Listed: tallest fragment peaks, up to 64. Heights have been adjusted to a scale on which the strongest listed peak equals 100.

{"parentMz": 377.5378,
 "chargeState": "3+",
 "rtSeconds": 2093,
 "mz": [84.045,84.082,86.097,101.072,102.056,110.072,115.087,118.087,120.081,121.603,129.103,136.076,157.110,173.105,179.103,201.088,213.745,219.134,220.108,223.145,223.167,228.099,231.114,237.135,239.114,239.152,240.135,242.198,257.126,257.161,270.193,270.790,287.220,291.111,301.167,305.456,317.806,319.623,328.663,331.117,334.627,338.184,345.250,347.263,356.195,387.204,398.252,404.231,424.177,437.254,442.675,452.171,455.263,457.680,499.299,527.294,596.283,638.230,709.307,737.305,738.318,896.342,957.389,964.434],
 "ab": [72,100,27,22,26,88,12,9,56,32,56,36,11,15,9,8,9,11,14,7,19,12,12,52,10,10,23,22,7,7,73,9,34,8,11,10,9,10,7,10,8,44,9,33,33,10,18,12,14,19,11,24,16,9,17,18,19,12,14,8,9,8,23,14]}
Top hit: KQFNGTVHTV [near certain, 99%]
PTMs: none
Molecular formula: C50H79N15O15
Calculated monoisotopic mass: 1129.5880 Da
Error: +3.1 ppm
Explained intensity: 39%
Bond coverage: 6 of 9
Precursor neutral mass: 1129.592 Da
Stretches of unproven order: K1-Q2, N4-T6
Annotation:
84.045 Q-NH3 immonium
84.082 K-NH3 immonium
101.072 Q immonium
110.072 H immonium
118.087 y1
120.081 F immonium
219.134 y2
239.152 b2-H2O
240.135 b2-NH3
257.161 b2
338.184 y3-H2O
356.195 y3
387.204 b3-NH3
404.231 b3
437.254 y4-H2O
455.263 y4

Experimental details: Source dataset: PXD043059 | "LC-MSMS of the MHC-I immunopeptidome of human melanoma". The material is from Homo sapiens. Experimental condition: extract: MHC class I immunoprecipitated peptides. No digest: the peptides were measured without adding a protease. The mass spectrometer used for acquisition was orbitrap.